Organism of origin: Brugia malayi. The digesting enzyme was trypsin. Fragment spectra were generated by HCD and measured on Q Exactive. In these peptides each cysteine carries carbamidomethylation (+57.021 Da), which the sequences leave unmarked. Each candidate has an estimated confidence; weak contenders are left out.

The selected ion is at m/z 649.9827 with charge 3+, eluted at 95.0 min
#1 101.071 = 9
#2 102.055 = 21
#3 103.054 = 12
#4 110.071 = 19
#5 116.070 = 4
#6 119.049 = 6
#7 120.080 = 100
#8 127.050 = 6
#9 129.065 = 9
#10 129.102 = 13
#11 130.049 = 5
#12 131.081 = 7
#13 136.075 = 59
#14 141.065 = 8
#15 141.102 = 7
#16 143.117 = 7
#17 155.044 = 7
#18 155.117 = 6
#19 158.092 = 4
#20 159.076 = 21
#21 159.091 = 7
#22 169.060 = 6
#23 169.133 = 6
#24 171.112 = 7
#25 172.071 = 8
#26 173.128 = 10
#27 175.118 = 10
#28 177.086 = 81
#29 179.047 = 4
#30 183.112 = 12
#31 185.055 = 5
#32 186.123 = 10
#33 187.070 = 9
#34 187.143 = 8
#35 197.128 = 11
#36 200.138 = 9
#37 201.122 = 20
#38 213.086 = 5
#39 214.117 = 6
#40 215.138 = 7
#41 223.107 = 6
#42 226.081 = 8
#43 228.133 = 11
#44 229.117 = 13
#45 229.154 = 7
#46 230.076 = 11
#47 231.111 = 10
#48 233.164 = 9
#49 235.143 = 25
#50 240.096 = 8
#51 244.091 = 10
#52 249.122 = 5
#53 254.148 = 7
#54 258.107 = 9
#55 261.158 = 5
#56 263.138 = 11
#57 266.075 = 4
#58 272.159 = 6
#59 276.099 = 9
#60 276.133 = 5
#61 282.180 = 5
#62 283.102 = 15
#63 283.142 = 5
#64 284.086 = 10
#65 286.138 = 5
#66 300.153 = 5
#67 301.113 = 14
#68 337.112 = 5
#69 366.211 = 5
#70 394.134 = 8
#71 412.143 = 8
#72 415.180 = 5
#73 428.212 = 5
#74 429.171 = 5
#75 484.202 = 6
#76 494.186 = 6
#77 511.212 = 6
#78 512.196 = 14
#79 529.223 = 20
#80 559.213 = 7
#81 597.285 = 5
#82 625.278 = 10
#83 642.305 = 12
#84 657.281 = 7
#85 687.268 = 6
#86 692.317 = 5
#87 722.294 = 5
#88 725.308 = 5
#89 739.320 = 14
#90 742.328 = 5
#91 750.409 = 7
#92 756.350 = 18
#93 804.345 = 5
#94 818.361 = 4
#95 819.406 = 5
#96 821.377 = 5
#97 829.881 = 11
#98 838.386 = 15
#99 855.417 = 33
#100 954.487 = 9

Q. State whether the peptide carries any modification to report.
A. No modifications to list.

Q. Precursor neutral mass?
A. Result 1946.926 Da; calc: (m/z − 1.00728) × 3.

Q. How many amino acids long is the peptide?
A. 18 residues.

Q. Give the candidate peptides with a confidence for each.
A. LGEDNINVVEGNEQFISA
Confidence: 99%
Could also be: none in contention

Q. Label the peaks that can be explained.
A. imm(Q) (101.071); imm(E) (102.055); imm(F) (120.080); a2 (143.117); y2-H2O (159.076); b2 (171.112); y2 (177.086); a3 (272.159); EGN-H2O internal (283.102); VEG internal (286.138); b3 (300.153); EGN internal (301.113); b4 (415.180); GNEQ internal (429.171); b5-H2O (511.212); b5-NH3 (512.196); b5 (529.223); b6-NH3 (625.278); b6 (642.305); b7-NH3 (739.320); b7 (756.350); b8-NH3 (838.386); b8 (855.417); b9 (954.487)

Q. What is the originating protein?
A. Serine protease 1 (PRSS1, P00760, Bos taurus), residues 73 to 90.

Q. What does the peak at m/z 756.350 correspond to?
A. The peak at m/z 756.350 belongs to b7, i.e. the first 7 residues (LGEDNIN), charge 1+.

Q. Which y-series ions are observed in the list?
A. y2.

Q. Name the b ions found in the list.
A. b2, b3, b4, b5, b6, b7, b8 and b9.